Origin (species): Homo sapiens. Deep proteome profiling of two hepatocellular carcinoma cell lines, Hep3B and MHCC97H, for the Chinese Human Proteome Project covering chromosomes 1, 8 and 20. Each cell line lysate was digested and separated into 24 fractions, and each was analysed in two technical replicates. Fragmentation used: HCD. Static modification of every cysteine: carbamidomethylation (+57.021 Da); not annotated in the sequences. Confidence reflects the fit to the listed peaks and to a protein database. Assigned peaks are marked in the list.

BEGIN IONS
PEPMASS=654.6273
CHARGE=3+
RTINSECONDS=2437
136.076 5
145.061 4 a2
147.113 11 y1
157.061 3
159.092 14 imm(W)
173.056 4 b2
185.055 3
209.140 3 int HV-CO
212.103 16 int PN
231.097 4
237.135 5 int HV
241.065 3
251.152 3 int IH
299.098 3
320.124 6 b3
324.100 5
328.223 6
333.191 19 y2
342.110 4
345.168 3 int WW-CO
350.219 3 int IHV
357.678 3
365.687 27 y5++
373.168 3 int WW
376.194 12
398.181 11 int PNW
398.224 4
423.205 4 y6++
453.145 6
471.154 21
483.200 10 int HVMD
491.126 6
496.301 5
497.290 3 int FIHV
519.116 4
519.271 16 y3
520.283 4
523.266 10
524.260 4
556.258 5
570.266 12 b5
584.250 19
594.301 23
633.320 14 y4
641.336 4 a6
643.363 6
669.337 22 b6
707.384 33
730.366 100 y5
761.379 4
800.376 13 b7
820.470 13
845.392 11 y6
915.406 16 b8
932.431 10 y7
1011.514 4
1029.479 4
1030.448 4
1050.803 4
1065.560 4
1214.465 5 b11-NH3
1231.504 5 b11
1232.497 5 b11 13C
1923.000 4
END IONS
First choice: GDFIHVMDNSDPNWWK isolated at M+1 (strong)
Modifications: none | Chemical formula: C89H121N23O26S | Calculated mass: 1959.8574 Da | Backbone bonds with an ion: 13 of 15 | From protein: Growth factor receptor-bound protein 2 (GRB2, P62993) | Measured neutral mass: 1960.860 Da (M+1 peak)